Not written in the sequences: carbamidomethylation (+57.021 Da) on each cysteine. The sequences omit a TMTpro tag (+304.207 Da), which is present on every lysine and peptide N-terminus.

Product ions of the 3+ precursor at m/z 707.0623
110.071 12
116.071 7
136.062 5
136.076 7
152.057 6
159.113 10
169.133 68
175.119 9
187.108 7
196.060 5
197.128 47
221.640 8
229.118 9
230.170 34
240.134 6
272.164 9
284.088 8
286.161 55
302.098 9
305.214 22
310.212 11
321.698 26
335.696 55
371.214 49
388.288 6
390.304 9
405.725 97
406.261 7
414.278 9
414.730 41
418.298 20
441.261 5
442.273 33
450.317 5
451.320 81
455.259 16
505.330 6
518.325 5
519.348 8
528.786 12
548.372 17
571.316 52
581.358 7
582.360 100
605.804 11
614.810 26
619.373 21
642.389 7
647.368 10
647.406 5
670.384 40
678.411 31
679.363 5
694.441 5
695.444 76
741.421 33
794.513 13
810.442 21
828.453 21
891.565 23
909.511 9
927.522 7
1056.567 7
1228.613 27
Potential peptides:
* HEVASVEGDPVIMK (almost certain, 99%)
Modified residues: only the fixed ones; Chemical formula: C81[13C]14H157N19[15N]4O28S; Explained intensity: 80%; Backbone bonds with an ion: 12 of 13; From protein: Nondiscriminating glutamyl-tRNA synthetase EARS2, mitochondrial (EARS2, Q5JPH6); Protein positions: 208-221; Order taken from the database: G8-D9
Fragment ions:
| m/z | ion |
|---|---|
| 110.07 | imm(H) |
| 159.11 | SV-CO internal |
| 169.13 | PV-CO internal |
| 187.11 | SV internal |
| 197.13 | PV internal |
| 221.64 | b1^2 |
| 229.12 | EV internal |
| 284.09 | EGD-H2O internal |
| 286.16 | b2^2 |
| 302.10 | EGD internal |
| 305.21 | whole tag |
| 310.21 | PVI internal |
| 335.70 | b3^2 |
| 371.21 | b4^2 |
| 405.73 | b5-H2O^2 |
| 414.28 | a1 |
| 414.73 | b5^2 |
| 442.27 | b1 |
| 451.32 | y1 |
| 455.26 | b6-H2O^2 |
| 528.79 | b7^2 |
| 571.32 | b2 |
| 582.36 | y2 |
| 605.80 | b9-H2O^2 |
| 614.81 | b9^2 |
| 642.39 | a3 |
| 670.38 | b3 |
| 695.44 | y3 |
| 741.42 | b4 |
| 794.51 | y4 |
| 810.44 | b5-H2O |
| 828.45 | b5 |
| 891.57 | y5 |
| 909.51 | b6-H2O |
| 927.52 | b6 |
| 1056.57 | b7 |
| 1228.61 | b9 |

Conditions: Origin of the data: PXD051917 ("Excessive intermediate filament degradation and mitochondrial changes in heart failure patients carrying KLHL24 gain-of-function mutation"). Material from Homo sapiens was analysed. Protease: trypsin. Instrument used: Orbitrap Exploris 480. Fragmentation used: HCD.